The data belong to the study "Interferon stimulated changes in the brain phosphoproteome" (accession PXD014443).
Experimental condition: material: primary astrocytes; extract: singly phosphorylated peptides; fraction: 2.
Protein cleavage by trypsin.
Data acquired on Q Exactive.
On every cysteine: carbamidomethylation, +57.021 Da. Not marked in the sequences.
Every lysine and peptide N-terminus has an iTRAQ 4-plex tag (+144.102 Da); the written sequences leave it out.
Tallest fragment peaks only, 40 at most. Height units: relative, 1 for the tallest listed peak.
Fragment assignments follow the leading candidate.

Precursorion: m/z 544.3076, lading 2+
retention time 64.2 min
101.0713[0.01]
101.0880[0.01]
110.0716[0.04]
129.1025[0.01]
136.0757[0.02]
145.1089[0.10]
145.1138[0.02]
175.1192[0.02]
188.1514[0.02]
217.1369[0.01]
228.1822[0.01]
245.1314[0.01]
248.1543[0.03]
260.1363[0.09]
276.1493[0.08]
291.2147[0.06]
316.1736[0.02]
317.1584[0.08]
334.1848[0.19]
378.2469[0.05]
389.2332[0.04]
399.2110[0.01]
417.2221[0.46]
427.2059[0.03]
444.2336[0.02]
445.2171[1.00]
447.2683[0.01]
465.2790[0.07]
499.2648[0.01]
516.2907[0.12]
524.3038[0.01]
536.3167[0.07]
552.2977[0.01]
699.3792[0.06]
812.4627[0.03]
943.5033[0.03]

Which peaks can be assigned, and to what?
y(1) +K 291.2147 | y(2) +S 378.2469 | y(3) +S 465.2790 | y(4) +A 536.3167 | y(5) +Y 699.3792 | y(6) +I 812.4627 | b(1) +M 276.1493 | b(2) +I 389.2332 | b(3) +Y 552.2977 | y(3)-H2O 447.2683 | a(1) 248.1543 | a(3) 524.3038 | Y immonium 136.0757 | tag ion 145.1089

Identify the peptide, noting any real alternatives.
MIYASSK (99%)

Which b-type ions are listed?
b1, b2 and b3.

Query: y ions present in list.
y1, y2, y3, y4, y5 and y6.